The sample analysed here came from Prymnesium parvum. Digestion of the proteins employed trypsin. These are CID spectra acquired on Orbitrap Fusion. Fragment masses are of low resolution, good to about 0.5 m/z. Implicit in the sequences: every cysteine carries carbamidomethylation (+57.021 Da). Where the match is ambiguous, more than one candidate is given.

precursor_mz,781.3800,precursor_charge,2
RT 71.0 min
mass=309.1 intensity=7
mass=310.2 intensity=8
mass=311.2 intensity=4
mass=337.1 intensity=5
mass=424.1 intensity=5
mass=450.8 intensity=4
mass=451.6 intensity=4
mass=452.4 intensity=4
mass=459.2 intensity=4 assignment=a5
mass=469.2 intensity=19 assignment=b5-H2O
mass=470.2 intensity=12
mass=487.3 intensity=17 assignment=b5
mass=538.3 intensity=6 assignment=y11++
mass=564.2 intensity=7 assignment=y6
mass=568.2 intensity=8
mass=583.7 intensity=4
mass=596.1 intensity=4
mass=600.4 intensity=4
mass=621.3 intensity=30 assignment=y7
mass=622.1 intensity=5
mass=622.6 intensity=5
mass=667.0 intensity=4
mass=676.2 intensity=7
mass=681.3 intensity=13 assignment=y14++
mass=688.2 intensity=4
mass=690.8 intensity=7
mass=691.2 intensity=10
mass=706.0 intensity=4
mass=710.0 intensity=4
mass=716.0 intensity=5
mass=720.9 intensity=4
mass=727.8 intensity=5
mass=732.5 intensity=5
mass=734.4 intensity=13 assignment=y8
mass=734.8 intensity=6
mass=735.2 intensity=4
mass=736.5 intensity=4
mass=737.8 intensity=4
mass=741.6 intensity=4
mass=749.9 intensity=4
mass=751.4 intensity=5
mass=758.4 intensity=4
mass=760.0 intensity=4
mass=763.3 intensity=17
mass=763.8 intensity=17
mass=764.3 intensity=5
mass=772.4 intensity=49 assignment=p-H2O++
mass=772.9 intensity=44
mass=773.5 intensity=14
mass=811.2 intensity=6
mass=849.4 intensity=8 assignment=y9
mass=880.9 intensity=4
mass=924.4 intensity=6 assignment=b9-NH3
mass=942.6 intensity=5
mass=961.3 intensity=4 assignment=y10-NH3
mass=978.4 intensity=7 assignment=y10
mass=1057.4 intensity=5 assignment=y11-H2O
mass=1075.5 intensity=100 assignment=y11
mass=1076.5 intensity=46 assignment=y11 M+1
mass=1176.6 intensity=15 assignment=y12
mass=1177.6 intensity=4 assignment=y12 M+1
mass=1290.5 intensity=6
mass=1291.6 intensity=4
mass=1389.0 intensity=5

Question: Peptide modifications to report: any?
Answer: No, none.

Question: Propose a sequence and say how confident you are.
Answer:
* LSANTPEDLGGGGAFR [99%]

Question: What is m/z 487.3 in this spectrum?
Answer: The ion at m/z 487.3 is b5, corresponding to the first 5 residues (LSANT), charge 1+.

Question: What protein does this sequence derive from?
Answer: Uncharacterized protein (AB1Y20_015295, A0AB34JXD6), residues 119 to 134.

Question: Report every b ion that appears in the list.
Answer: b5.

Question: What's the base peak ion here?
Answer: You are looking at y11 at m/z 1075.5, which corresponds to the last 11 residues (PEDLGGGGAFR), charge 1+.